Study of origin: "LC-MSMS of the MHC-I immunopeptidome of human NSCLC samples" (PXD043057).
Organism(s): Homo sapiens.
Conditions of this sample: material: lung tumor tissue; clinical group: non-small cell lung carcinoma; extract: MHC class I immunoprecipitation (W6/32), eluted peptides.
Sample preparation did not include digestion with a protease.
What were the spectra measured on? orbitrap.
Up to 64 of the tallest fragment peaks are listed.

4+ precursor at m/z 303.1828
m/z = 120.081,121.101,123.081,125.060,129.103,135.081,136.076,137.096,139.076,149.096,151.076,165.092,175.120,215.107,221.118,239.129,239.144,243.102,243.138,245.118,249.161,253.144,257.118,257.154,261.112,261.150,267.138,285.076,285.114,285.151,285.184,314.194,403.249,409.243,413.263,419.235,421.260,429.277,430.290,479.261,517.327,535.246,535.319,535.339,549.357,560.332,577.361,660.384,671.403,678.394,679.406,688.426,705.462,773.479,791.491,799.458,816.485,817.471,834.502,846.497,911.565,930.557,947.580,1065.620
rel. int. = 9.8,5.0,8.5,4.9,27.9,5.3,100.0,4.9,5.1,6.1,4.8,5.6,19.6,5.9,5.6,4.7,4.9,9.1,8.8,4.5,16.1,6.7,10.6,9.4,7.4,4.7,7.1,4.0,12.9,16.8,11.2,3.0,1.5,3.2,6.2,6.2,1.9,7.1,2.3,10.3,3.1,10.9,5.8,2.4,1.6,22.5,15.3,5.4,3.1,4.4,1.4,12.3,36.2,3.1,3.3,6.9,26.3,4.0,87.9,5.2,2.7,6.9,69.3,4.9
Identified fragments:
y1	175.120
y3	430.290
y4	577.361
y5	705.462
y6	834.502
y7	947.580
y2-NH3	314.194
y3-NH3	413.263
y4-NH3	560.332
y5-NH3	688.426
y6-H2O	816.485
y6-NH3	817.471
y6-NH3^2	409.243
y7-NH3	930.557
int. FVR	403.249
imm. F	120.081
imm. Y	136.076
First choice: VYIEKFVRR - firm
Mods: none
Elemental formula: C57H92N16O13
Backbone bonds with an ion: 6 of 8
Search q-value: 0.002
Species: Homo sapiens
Neutral mass: 1208.702 Da
Order not fixed by the main ion series: V1-Y2, V7-R8